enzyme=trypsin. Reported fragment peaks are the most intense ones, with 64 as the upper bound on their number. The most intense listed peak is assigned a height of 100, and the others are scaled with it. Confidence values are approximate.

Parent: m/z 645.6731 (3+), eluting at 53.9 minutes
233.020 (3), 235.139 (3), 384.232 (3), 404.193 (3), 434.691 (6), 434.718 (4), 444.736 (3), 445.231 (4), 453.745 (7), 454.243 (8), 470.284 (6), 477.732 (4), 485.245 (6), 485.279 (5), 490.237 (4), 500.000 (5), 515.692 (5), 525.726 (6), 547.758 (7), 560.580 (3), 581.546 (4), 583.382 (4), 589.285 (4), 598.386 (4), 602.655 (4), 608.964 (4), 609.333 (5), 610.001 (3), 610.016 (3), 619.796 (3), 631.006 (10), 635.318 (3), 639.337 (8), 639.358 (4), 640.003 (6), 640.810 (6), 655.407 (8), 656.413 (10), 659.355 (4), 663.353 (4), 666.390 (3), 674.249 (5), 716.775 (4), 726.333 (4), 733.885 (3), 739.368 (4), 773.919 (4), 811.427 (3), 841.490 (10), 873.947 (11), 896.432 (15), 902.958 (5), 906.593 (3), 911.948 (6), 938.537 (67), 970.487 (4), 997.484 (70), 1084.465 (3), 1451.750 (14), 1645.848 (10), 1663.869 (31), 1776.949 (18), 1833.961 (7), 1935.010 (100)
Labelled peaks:
| m/z | ion |
|---|---|
| 598.386 | y6 |
| 655.407 | y7 +G |
| 841.490 | y8 +W |
| 938.537 | y9 +P |
| 1663.869 | y16 |
| 1776.949 | y17 +I |
| 1833.961 | y18 +G |
| 485.279 | b5 |
| 639.358 | b7 +PG |
| 896.432 | b9 +PC(+57.02) |
| 997.484 | b10 +T |
| 640.810 | b12 2+ +PW |
| 873.947 | b17 2+ |
| 1645.848 | y16-H2O |
| 490.237 | b10-H2O 2+ |
| 640.003 | parent-NH3 3+ |
| 1935.010 | parent |
| 384.232 | int(GIGR) |
Best candidate: TGIGRPGPC(+57.02)TPWGKPALGL
Est. probability: 0.99
Other candidates: none found
Formula: C87H139N25O23S | Error: -11.4 ppm | Intensity explained: 63% | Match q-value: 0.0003 | Observed mass: 1933.997 Da | Peptide ends: one end was not made by the enzyme